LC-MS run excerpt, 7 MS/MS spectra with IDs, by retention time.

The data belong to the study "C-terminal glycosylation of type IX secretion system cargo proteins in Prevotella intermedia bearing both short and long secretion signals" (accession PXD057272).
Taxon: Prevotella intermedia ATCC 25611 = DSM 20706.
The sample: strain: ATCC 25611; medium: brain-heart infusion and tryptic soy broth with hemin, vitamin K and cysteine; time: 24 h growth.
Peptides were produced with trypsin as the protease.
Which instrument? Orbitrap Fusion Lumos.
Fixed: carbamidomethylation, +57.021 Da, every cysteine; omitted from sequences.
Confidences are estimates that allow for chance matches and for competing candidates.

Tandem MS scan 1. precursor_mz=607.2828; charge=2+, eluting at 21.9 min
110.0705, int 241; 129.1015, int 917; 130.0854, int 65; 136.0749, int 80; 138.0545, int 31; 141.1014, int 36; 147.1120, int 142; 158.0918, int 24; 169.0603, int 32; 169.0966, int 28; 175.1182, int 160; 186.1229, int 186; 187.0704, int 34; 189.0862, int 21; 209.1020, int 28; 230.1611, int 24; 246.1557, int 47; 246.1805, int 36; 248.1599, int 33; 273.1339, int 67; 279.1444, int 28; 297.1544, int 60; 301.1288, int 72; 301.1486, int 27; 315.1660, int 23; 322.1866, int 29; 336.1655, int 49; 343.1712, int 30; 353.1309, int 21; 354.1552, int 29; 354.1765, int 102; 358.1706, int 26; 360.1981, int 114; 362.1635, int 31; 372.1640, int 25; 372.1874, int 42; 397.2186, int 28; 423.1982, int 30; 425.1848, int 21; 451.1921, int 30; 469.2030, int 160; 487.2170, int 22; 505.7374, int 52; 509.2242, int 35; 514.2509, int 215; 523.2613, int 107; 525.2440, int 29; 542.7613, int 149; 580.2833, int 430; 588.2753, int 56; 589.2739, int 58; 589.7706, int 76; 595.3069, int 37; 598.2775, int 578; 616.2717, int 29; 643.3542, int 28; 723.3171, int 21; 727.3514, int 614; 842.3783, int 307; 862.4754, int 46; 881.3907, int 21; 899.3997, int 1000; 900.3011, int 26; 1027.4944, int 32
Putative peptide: EGKGDFGYNAR (99%)
Neutral mass: 1212.551 Da
Fragment matches:
110.0705, int 241 [n/a]; 129.1015, int 917 [n/a]; 130.0854, int 65 [n/a]; 136.0749, int 80 [imm Y]; 138.0545, int 31 [n/a]; 141.1014, int 36 [n/a]; 147.1120, int 142 [n/a]; 158.0918, int 24 [y1-17]; 169.0603, int 32 [b2-18]; 169.0966, int 28 [n/a]; 175.1182, int 160 [y1]; 186.1229, int 186 [internal-GK]; 187.0704, int 34 [b2]; 189.0862, int 21 [n/a]; 209.1020, int 28 [n/a]; 230.1611, int 24 [n/a]; 246.1557, int 47 [y2]; 246.1805, int 36 [n/a]; 248.1599, int 33 [n/a]; 273.1339, int 67 [n/a]; 279.1444, int 28 [n/a]; 297.1544, int 60 [b3-18]; 301.1288, int 72 [n/a]; 301.1486, int 27 [internal-KGD]; 315.1660, int 23 [b3]; 322.1866, int 29 [n/a]; 336.1655, int 49 [n/a]; 343.1712, int 30 [y3-17]; 353.1309, int 21 [n/a]; 354.1552, int 29 [n/a]; 354.1765, int 102 [b4-18]; 358.1706, int 26 [internal-GKGD]; 360.1981, int 114 [y3]; 362.1635, int 31 [n/a]; 372.1640, int 25 [n/a]; 372.1874, int 42 [b4]; 397.2186, int 28 [n/a]; 423.1982, int 30 [n/a]; 425.1848, int 21 [n/a]; 451.1921, int 30 [n/a]; 469.2030, int 160 [b5-18]; 487.2170, int 22 [b5]; 505.7374, int 52 [y9-17^2]; 509.2242, int 35 [n/a]; 514.2509, int 215 [y9^2]; 523.2613, int 107 [y4]; 525.2440, int 29 [n/a]; 542.7613, int 149 [y10^2]; 580.2833, int 430 [y5]; 588.2753, int 56 [n/a]; 589.2739, int 58 [n/a]; 589.7706, int 76 [n/a]; 595.3069, int 37 [n/a]; 598.2775, int 578 [p-18^2]; 616.2717, int 29 [b6-18]; 643.3542, int 28 [n/a]; 723.3171, int 21 [n/a]; 727.3514, int 614 [y6]; 842.3783, int 307 [y7]; 862.4754, int 46 [n/a]; 881.3907, int 21 [y8-18]; 899.3997, int 1000 [y8]; 900.3011, int 26 [n/a]; 1027.4944, int 32 [y9]

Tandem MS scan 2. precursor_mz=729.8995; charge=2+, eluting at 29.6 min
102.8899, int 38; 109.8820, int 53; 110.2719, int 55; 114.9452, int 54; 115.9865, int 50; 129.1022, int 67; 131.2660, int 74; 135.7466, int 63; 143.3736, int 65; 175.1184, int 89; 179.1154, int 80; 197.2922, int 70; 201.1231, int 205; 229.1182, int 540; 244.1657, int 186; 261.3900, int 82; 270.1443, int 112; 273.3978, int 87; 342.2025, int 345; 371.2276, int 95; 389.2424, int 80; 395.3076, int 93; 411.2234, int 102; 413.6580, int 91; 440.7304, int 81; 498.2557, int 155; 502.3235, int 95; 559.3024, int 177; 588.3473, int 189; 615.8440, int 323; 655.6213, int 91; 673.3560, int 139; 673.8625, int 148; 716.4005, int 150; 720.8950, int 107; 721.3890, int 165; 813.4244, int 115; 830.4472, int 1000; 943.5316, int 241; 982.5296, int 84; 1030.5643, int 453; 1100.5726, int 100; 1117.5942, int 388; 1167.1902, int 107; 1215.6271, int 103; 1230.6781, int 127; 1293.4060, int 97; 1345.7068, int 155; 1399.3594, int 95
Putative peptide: IDLSSINQSTRPK (99%)
Neutral mass: 1457.784 Da
Fragment matches:
102.8899, int 38 [n/a]; 109.8820, int 53 [n/a]; 110.2719, int 55 [n/a]; 114.9452, int 54 [n/a]; 115.9865, int 50 [n/a]; 129.1022, int 67 [y1-18]; 131.2660, int 74 [n/a]; 135.7466, int 63 [n/a]; 143.3736, int 65 [n/a]; 175.1184, int 89 [n/a]; 179.1154, int 80 [n/a]; 197.2922, int 70 [n/a]; 201.1231, int 205 [a2]; 229.1182, int 540 [b2]; 244.1657, int 186 [y2]; 261.3900, int 82 [n/a]; 270.1443, int 112 [n/a]; 273.3978, int 87 [n/a]; 342.2025, int 345 [b3]; 371.2276, int 95 [n/a]; 389.2424, int 80 [n/a]; 395.3076, int 93 [n/a]; 411.2234, int 102 [b4-18]; 413.6580, int 91 [n/a]; 440.7304, int 81 [n/a]; 498.2557, int 155 [b5-18]; 502.3235, int 95 [n/a]; 559.3024, int 177 [y10^2]; 588.3473, int 189 [y5]; 615.8440, int 323 [y11^2]; 655.6213, int 91 [n/a]; 673.3560, int 139 [y12^2]; 673.8625, int 148 [y12^2+i]; 716.4005, int 150 [y6]; 720.8950, int 107 [p-18^2]; 721.3890, int 165 [p-17^2]; 813.4244, int 115 [y7-17]; 830.4472, int 1000 [y7]; 943.5316, int 241 [y8]; 982.5296, int 84 [n/a]; 1030.5643, int 453 [y9]; 1100.5726, int 100 [y10-17]; 1117.5942, int 388 [y10]; 1167.1902, int 107 [n/a]; 1215.6271, int 103 [b11]; 1230.6781, int 127 [y11]; 1293.4060, int 97 [n/a]; 1345.7068, int 155 [y12]; 1399.3594, int 95 [n/a]

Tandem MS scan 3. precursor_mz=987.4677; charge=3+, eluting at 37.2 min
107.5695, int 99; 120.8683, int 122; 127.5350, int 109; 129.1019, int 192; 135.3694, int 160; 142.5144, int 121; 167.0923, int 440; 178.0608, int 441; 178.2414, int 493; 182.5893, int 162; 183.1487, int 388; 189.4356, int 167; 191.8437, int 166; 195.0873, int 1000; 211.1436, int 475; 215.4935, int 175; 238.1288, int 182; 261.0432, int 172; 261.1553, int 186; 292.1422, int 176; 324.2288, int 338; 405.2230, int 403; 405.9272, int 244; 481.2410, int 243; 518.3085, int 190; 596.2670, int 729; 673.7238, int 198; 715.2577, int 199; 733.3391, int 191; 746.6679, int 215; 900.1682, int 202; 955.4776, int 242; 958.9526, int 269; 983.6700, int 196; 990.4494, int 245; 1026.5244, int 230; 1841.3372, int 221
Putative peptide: GHPLIYGGVSPGSM[+15.9949]GQDAGHAFVIDGYNK (90%)
Neutral mass: 2959.381 Da
Fragment matches:
107.5695, int 99 [n/a]; 120.8683, int 122 [n/a]; 127.5350, int 109 [n/a]; 129.1019, int 192 [y1-18]; 135.3694, int 160 [n/a]; 142.5144, int 121 [n/a]; 167.0923, int 440 [a2]; 178.0608, int 441 [n/a]; 178.2414, int 493 [n/a]; 182.5893, int 162 [n/a]; 183.1487, int 388 [internal-PL-28]; 189.4356, int 167 [n/a]; 191.8437, int 166 [n/a]; 195.0873, int 1000 [b2]; 211.1436, int 475 [internal-PL]; 215.4935, int 175 [n/a]; 238.1288, int 182 [n/a]; 261.0432, int 172 [n/a]; 261.1553, int 186 [y2]; 292.1422, int 176 [b3]; 324.2288, int 338 [internal-PLI]; 405.2230, int 403 [b4]; 405.9272, int 244 [n/a]; 481.2410, int 243 [y4]; 518.3085, int 190 [b5]; 596.2670, int 729 [y5]; 673.7238, int 198 [n/a]; 715.2577, int 199 [n/a]; 733.3391, int 191 [n/a]; 746.6679, int 215 [n/a]; 900.1682, int 202 [n/a]; 955.4776, int 242 [n/a]; 958.9526, int 269 [n/a]; 983.6700, int 196 [n/a]; 990.4494, int 245 [y19^2]; 1026.5244, int 230 [y9]; 1841.3372, int 221 [n/a]

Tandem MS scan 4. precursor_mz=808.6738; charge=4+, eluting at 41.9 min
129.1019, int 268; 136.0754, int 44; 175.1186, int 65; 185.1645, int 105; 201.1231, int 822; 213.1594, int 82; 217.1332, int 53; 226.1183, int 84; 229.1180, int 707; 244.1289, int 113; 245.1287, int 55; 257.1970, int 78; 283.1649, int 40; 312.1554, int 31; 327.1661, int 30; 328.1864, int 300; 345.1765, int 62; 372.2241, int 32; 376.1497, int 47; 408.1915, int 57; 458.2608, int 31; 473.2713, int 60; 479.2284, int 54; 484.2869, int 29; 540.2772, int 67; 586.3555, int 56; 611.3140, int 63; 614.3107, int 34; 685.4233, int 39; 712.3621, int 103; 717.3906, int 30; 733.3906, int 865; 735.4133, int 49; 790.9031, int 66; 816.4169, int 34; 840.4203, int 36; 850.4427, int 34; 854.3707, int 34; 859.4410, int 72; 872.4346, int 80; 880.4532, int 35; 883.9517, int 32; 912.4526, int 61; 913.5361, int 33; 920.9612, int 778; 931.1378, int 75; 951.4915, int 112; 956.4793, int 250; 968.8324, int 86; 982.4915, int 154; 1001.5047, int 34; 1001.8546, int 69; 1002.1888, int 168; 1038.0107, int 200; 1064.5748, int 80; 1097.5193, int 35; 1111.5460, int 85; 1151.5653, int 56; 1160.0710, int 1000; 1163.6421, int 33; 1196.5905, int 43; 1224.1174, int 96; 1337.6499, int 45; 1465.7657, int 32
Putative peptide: DIVLTDKKPFYAPYDIRVDAAQTATYTR (99%)
Neutral mass: 3230.666 Da
Fragment matches:
129.1019, int 268 [n/a]; 136.0754, int 44 [imm Y]; 175.1186, int 65 [y1]; 185.1645, int 105 [internal-IV-28]; 201.1231, int 822 [a2]; 213.1594, int 82 [internal-IV]; 217.1332, int 53 [internal-PF-28]; 226.1183, int 84 [n/a]; 229.1180, int 707 [b2]; 244.1289, int 113 [internal-DK]; 245.1287, int 55 [internal-PF]; 257.1970, int 78 [internal-KK]; 283.1649, int 40 [n/a]; 312.1554, int 31 [n/a]; 327.1661, int 30 [internal-TDK-18]; 328.1864, int 300 [b3]; 345.1765, int 62 [internal-TDK]; 372.2241, int 32 [internal-DKK]; 376.1497, int 47 [internal-PYD]; 408.1915, int 57 [internal-PFY]; 458.2608, int 31 [internal-LTDK]; 473.2713, int 60 [internal-TDKK]; 479.2284, int 54 [internal-PFYA]; 484.2869, int 29 [internal-DIRV]; 540.2772, int 67 [y4]; 586.3555, int 56 [n/a]; 611.3140, int 63 [y5]; 614.3107, int 34 [y16^3]; 685.4233, int 39 [n/a]; 712.3621, int 103 [y6]; 717.3906, int 30 [n/a]; 733.3906, int 865 [y13^2]; 735.4133, int 49 [n/a]; 790.9031, int 66 [y14^2]; 816.4169, int 34 [y21^3]; 840.4203, int 36 [y7]; 850.4427, int 34 [n/a]; 854.3707, int 34 [n/a]; 859.4410, int 72 [n/a]; 872.4346, int 80 [y15^2]; 880.4532, int 35 [n/a]; 883.9517, int 32 [b15^2]; 912.4526, int 61 [y16-17^2]; 913.5361, int 33 [b8]; 920.9612, int 778 [y16^2]; 931.1378, int 75 [y24^3]; 951.4915, int 112 [n/a]; 956.4793, int 250 [y17^2]; 968.8324, int 86 [y25^3]; 982.4915, int 154 [y9]; 1001.5047, int 34 [n/a]; 1001.8546, int 69 [y26^3]; 1002.1888, int 168 [y26^3+i]; 1038.0107, int 200 [y18^2]; 1064.5748, int 80 [n/a]; 1097.5193, int 35 [y10]; 1111.5460, int 85 [y19^2]; 1151.5653, int 56 [y20-17^2]; 1160.0710, int 1000 [y20^2]; 1163.6421, int 33 [n/a]; 1196.5905, int 43 [y11]; 1224.1174, int 96 [y21^2]; 1337.6499, int 45 [n/a]; 1465.7657, int 32 [y13]

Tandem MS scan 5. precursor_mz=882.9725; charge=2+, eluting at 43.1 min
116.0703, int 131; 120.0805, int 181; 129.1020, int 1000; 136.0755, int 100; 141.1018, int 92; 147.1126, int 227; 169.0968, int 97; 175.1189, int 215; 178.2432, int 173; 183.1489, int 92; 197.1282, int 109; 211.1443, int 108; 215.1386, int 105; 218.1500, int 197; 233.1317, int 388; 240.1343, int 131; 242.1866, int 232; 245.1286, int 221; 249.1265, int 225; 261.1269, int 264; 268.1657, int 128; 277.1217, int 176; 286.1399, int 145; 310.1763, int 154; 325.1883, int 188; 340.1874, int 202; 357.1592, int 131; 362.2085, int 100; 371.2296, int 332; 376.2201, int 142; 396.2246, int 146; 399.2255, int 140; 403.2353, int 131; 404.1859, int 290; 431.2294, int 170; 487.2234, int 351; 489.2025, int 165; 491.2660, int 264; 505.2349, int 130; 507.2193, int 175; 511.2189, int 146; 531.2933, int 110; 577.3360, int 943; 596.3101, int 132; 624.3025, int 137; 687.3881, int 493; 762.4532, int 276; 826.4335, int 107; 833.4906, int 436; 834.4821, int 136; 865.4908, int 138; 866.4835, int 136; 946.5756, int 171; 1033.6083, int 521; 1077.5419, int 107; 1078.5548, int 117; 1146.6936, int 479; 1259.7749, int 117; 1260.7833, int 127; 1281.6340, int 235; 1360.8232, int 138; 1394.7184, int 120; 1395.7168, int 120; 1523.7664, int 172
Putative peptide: IKELGFENFPVCIAK (99%)
Neutral mass: 1763.930 Da
Fragment matches:
116.0703, int 131 [n/a]; 120.0805, int 181 [imm F]; 129.1020, int 1000 [y1-18]; 136.0755, int 100 [n/a]; 141.1018, int 92 [n/a]; 147.1126, int 227 [y1]; 169.0968, int 97 [n/a]; 175.1189, int 215 [n/a]; 178.2432, int 173 [n/a]; 183.1489, int 92 [n/a]; 197.1282, int 109 [n/a]; 211.1443, int 108 [n/a]; 215.1386, int 105 [n/a]; 218.1500, int 197 [y2]; 233.1317, int 388 [n/a]; 240.1343, int 131 [n/a]; 242.1866, int 232 [b2]; 245.1286, int 221 [n/a]; 249.1265, int 225 [n/a]; 261.1269, int 264 [n/a]; 268.1657, int 128 [n/a]; 277.1217, int 176 [n/a]; 286.1399, int 145 [n/a]; 310.1763, int 154 [n/a]; 325.1883, int 188 [n/a]; 340.1874, int 202 [n/a]; 357.1592, int 131 [internal-PVC]; 362.2085, int 100 [n/a]; 371.2296, int 332 [b3]; 376.2201, int 142 [n/a]; 396.2246, int 146 [n/a]; 399.2255, int 140 [n/a]; 403.2353, int 131 [n/a]; 404.1859, int 290 [n/a]; 431.2294, int 170 [n/a]; 487.2234, int 351 [n/a]; 489.2025, int 165 [n/a]; 491.2660, int 264 [y4]; 505.2349, int 130 [n/a]; 507.2193, int 175 [n/a]; 511.2189, int 146 [n/a]; 531.2933, int 110 [n/a]; 577.3360, int 943 [n/a]; 596.3101, int 132 [n/a]; 624.3025, int 137 [n/a]; 687.3881, int 493 [y6]; 762.4532, int 276 [n/a]; 826.4335, int 107 [y14^2]; 833.4906, int 436 [n/a]; 834.4821, int 136 [n/a]; 865.4908, int 138 [n/a]; 866.4835, int 136 [n/a]; 946.5756, int 171 [n/a]; 1033.6083, int 521 [n/a]; 1077.5419, int 107 [y9]; 1078.5548, int 117 [b9]; 1146.6936, int 479 [n/a]; 1259.7749, int 117 [n/a]; 1260.7833, int 127 [n/a]; 1281.6340, int 235 [y11]; 1360.8232, int 138 [n/a]; 1394.7184, int 120 [y12]; 1395.7168, int 120 [y12+i]; 1523.7664, int 172 [y13]

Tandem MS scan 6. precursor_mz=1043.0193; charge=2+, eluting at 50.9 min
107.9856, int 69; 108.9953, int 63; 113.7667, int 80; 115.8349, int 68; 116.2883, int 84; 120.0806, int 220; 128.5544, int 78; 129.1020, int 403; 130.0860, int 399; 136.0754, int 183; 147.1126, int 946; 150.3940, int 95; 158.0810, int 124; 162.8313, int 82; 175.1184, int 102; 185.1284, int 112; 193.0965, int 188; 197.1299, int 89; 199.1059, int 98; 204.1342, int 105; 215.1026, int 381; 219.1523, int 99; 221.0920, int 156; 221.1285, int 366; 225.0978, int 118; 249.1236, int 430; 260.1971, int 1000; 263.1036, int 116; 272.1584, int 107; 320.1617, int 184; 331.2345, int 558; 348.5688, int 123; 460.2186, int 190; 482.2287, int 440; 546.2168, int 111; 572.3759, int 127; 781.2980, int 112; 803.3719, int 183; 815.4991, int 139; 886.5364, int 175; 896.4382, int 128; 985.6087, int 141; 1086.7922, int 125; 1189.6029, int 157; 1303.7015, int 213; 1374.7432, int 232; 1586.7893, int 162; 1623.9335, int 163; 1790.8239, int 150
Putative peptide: FDEGYVATGCVATAAAQILK (90%)
Neutral mass: 2084.024 Da
Fragment matches:
107.9856, int 69 [n/a]; 108.9953, int 63 [n/a]; 113.7667, int 80 [n/a]; 115.8349, int 68 [n/a]; 116.2883, int 84 [n/a]; 120.0806, int 220 [imm F]; 128.5544, int 78 [n/a]; 129.1020, int 403 [y1-18]; 130.0860, int 399 [y1-17]; 136.0754, int 183 [imm Y]; 147.1126, int 946 [y1]; 150.3940, int 95 [n/a]; 158.0810, int 124 [n/a]; 162.8313, int 82 [n/a]; 175.1184, int 102 [n/a]; 185.1284, int 112 [n/a]; 193.0965, int 188 [n/a]; 197.1299, int 89 [n/a]; 199.1059, int 98 [n/a]; 204.1342, int 105 [n/a]; 215.1026, int 381 [n/a]; 219.1523, int 99 [n/a]; 221.0920, int 156 [n/a]; 221.1285, int 366 [n/a]; 225.0978, int 118 [n/a]; 249.1236, int 430 [n/a]; 260.1971, int 1000 [y2]; 263.1036, int 116 [b2]; 272.1584, int 107 [internal-VAT]; 320.1617, int 184 [internal-GYV]; 331.2345, int 558 [n/a]; 348.5688, int 123 [n/a]; 460.2186, int 190 [n/a]; 482.2287, int 440 [n/a]; 546.2168, int 111 [n/a]; 572.3759, int 127 [y5]; 781.2980, int 112 [n/a]; 803.3719, int 183 [n/a]; 815.4991, int 139 [y8]; 886.5364, int 175 [y9]; 896.4382, int 128 [n/a]; 985.6087, int 141 [y10]; 1086.7922, int 125 [n/a]; 1189.6029, int 157 [n/a]; 1303.7015, int 213 [y13]; 1374.7432, int 232 [y14]; 1586.7893, int 162 [n/a]; 1623.9335, int 163 [n/a]; 1790.8239, int 150 [n/a]

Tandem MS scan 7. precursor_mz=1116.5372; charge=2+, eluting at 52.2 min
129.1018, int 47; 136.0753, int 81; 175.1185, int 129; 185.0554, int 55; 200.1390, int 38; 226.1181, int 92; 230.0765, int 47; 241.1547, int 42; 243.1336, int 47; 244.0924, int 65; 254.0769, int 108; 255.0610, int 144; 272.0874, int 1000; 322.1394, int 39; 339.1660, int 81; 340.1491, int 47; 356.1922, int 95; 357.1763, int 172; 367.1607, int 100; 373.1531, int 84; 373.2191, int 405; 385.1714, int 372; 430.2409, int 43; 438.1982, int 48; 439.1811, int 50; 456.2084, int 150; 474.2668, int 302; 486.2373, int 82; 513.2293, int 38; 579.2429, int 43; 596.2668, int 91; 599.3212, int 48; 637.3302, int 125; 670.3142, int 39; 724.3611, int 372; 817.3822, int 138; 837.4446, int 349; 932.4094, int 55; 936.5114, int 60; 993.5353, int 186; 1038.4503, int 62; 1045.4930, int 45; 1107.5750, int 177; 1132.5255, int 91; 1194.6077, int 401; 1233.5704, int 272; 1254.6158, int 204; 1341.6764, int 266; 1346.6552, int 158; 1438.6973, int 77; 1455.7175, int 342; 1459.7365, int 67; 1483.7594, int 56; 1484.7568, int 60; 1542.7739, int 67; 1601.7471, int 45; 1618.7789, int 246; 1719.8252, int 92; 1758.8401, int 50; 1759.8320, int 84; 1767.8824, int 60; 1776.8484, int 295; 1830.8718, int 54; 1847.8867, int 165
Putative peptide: LEGTPQM[+15.9949]LITSLDFSSYTGR (90%)
Neutral mass: 2231.060 Da
Fragment matches:
129.1018, int 47 [n/a]; 136.0753, int 81 [imm Y]; 175.1185, int 129 [y1]; 185.0554, int 55 [n/a]; 200.1390, int 38 [n/a]; 226.1181, int 92 [n/a]; 230.0765, int 47 [n/a]; 241.1547, int 42 [n/a]; 243.1336, int 47 [b2]; 244.0924, int 65 [n/a]; 254.0769, int 108 [n/a]; 255.0610, int 144 [n/a]; 272.0874, int 1000 [n/a]; 322.1394, int 39 [n/a]; 339.1660, int 81 [n/a]; 340.1491, int 47 [n/a]; 356.1922, int 95 [n/a]; 357.1763, int 172 [n/a]; 367.1607, int 100 [n/a]; 373.1531, int 84 [n/a]; 373.2191, int 405 [n/a]; 385.1714, int 372 [n/a]; 430.2409, int 43 [n/a]; 438.1982, int 48 [n/a]; 439.1811, int 50 [n/a]; 456.2084, int 150 [n/a]; 474.2668, int 302 [n/a]; 486.2373, int 82 [n/a]; 513.2293, int 38 [n/a]; 579.2429, int 43 [n/a]; 596.2668, int 91 [n/a]; 599.3212, int 48 [n/a]; 637.3302, int 125 [n/a]; 670.3142, int 39 [y6]; 724.3611, int 372 [n/a]; 817.3822, int 138 [y7]; 837.4446, int 349 [n/a]; 932.4094, int 55 [y8]; 936.5114, int 60 [n/a]; 993.5353, int 186 [n/a]; 1038.4503, int 62 [n/a]; 1045.4930, int 45 [y9]; 1107.5750, int 177 [n/a]; 1132.5255, int 91 [y10]; 1194.6077, int 401 [n/a]; 1233.5704, int 272 [y11]; 1254.6158, int 204 [n/a]; 1341.6764, int 266 [n/a]; 1346.6552, int 158 [y12]; 1438.6973, int 77 [n/a]; 1455.7175, int 342 [n/a]; 1459.7365, int 67 [y13]; 1483.7594, int 56 [n/a]; 1484.7568, int 60 [n/a]; 1542.7739, int 67 [y14-64]; 1601.7471, int 45 [n/a]; 1618.7789, int 246 [n/a]; 1719.8252, int 92 [b16-17]; 1758.8401, int 50 [n/a]; 1759.8320, int 84 [n/a]; 1767.8824, int 60 [y16-64]; 1776.8484, int 295 [n/a]; 1830.8718, int 54 [n/a]; 1847.8867, int 165 [n/a]